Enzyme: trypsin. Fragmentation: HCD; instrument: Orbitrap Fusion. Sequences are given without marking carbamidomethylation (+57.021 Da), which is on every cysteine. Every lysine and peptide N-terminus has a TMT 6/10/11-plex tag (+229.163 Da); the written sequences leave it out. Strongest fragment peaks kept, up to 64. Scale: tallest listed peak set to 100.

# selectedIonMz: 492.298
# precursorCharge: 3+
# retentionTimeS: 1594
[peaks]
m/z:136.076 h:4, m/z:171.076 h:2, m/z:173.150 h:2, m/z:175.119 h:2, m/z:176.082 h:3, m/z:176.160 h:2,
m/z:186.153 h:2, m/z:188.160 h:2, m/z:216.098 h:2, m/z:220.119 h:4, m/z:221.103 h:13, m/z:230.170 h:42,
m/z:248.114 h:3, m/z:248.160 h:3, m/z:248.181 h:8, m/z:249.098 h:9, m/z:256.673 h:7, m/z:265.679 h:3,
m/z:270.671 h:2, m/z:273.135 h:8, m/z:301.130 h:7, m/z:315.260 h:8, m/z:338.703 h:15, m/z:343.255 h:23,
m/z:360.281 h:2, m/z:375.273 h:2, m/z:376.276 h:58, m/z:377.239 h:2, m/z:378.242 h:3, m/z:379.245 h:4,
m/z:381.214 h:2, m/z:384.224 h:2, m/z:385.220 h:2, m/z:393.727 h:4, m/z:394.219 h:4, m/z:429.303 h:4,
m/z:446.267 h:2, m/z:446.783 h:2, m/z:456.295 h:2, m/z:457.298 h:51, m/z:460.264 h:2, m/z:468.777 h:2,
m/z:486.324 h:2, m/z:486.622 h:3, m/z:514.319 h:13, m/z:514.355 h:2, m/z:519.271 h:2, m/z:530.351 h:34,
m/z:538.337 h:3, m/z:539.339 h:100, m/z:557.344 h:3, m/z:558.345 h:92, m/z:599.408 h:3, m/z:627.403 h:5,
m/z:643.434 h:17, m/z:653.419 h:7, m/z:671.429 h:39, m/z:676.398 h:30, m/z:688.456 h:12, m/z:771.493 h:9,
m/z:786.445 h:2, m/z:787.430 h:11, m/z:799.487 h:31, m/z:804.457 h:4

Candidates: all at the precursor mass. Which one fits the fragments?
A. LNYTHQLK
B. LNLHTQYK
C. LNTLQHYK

LNTLQHYK, listed as C. Matching the b and y ions to the spectrum gives 3 for A, 5 for B and 11 for C.

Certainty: confident, 99%
Peak identities:
  539.339 y2
  558.345 b3
  376.276 y1
  457.298 b2
  230.170 whole tag
  671.429 b4
  530.351 a3
  799.487 b5
  676.398 y3
  343.255 b1
  643.434 a4
  338.703 y3²⁺
  787.430 y4-NH3
  771.493 a5
  273.135 internal HY-CO
  315.260 a1
  301.130 internal HY
  653.419 b4-H2O
  136.076 Y immonium
  429.303 a2
  804.457 y4
  394.219 y4-NH3²⁺
  486.622 parent-NH3³⁺
  786.445 y4-H2O
  468.777 b6²⁺
  460.264 b6-NH3²⁺
  216.098 internal NT